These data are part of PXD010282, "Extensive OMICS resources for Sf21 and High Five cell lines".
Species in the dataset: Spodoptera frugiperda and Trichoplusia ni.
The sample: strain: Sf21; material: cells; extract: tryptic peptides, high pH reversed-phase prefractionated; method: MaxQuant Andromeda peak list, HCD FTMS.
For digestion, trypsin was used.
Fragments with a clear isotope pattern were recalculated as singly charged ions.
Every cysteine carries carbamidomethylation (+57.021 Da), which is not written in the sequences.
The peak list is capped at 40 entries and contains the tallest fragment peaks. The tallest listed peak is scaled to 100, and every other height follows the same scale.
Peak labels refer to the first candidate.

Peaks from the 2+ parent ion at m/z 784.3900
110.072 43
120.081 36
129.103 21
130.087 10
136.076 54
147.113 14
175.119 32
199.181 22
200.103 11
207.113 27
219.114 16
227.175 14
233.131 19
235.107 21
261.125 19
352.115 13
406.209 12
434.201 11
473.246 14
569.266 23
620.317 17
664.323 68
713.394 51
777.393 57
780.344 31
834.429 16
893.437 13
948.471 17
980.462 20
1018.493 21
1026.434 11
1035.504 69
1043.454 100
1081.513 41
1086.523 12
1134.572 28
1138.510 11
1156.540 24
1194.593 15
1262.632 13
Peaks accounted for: 120.08 is imm F, 136.08 is imm Y, 175.12 is y1, 200.10 is int. AGA, 207.11 is a2, 235.11 is b2, 406.21 is a5, 434.20 is b5, 664.32 is y5, 834.43 is y7, 948.47 is y8, 1035.50 is y9, 1134.57 is y10, 1262.63 is y12
First choice: AYAGAVSNGIPNMFR - 0.99
PTMs: none
Mass error: +2.6 ppm
Intensity explained: 39%
Backbone bonds with an ion: 8 of 14
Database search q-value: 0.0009